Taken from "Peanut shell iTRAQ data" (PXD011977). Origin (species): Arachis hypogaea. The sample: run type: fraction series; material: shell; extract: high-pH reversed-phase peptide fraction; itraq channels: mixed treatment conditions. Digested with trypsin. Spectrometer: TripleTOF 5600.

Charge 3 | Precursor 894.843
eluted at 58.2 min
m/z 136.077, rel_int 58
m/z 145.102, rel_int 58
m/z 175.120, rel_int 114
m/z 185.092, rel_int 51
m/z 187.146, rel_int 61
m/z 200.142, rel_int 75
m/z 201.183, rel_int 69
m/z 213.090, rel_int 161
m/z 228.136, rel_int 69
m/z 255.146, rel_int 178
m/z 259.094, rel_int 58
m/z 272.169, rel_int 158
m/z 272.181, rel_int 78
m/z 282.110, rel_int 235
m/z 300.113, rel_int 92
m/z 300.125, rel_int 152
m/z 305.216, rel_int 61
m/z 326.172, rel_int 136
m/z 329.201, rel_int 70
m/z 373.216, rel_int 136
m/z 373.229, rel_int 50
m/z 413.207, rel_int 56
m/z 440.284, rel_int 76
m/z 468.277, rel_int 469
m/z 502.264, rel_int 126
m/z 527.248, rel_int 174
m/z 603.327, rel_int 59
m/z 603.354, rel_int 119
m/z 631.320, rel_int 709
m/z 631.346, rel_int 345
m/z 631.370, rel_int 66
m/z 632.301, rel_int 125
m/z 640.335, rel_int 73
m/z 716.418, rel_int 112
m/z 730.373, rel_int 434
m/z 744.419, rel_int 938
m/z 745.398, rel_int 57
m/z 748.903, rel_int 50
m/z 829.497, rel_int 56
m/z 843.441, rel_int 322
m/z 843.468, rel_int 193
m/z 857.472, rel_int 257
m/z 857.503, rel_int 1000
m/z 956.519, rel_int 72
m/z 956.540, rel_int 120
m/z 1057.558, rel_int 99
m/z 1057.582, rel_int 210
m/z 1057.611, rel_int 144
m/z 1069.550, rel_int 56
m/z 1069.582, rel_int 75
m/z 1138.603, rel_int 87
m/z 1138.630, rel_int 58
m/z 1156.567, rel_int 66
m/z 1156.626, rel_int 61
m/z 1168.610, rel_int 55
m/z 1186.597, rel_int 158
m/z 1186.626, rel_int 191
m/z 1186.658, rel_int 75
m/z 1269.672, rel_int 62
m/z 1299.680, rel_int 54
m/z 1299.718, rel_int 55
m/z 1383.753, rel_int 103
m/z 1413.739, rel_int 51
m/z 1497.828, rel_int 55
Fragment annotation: y(1) = 175.120; y(2) = 272.169; y(3) = 373.216; y(4) = 502.264; y(6) = 730.373; y(7) = 843.468; y(8) = 956.540; y(9) = 1057.582; y(10) = 1186.626; y(11) = 1299.718; y(12) = 1413.739; b(1) = 468.277; b(2) = 631.346; b(3) = 744.419; b(4) = 857.503; b(6) = 1069.582; b(7) = 1156.626; b(9) = 1383.753; y(2)-NH3 = 255.146; y(10)-H2O = 1168.610; b(7)-H2O = 1138.603; a(1) = 440.284; a(2) = 603.354; a(3) = 716.418; int. LN = 228.136; int. EE = 259.094; int. LPD = 326.172; int. PDSLN = 527.248; imm Y = 136.077
Best hit: [iTRAQ8plex]-YYILPDSLNLETLLVEETPR
Confidence in the match: 99%
Modified residues: an iTRAQ 8-plex tag on the N-terminus; Theoretical neutral mass: 2681.4471 Da; Matched intensity: 60%; Backbone bonds with an ion: 17 of 19; Measured neutral mass: 2681.507 Da